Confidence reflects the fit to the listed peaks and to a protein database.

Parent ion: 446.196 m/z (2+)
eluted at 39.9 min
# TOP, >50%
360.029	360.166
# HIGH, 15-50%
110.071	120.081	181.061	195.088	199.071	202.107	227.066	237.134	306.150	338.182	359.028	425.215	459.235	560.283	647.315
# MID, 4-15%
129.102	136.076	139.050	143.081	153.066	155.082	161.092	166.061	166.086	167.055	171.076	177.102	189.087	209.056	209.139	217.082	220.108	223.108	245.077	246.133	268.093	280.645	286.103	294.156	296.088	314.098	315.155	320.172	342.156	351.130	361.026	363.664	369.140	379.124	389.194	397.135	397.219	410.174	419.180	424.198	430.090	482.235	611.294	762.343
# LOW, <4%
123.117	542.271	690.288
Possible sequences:
- EDSTVHGF 99%
Elemental formula: C38H54N10O15 | Explained intensity: 45% | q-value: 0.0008 | Species: Homo sapiens | Stretches of unproven order: none
Assigned peaks: imm. H (110.071), imm. F (120.081), y1 (166.086), a2 (217.082), y2 (223.108), b2-H2O (227.066), b2 (245.077), y5^2+ (280.645), int(VHG) (294.156), b3-H2O (314.098), y6-H2O^2+ (315.155), int(TVH-H2O) (320.172), int(TVH) (338.182), y3-H2O (342.156), y3 (360.166), int(STVH) (425.215), y4 (459.235), y5-H2O (542.271), y5 (560.283), y6 (647.315), y7 (762.343)

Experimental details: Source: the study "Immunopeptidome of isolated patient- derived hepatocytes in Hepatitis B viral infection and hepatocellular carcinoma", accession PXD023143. Species: Homo sapiens. No digest: the peptides were measured without adding a protease. Tandem mass spectra were obtained on Orbitrap Fusion Lumos by means of HCD fragmentation.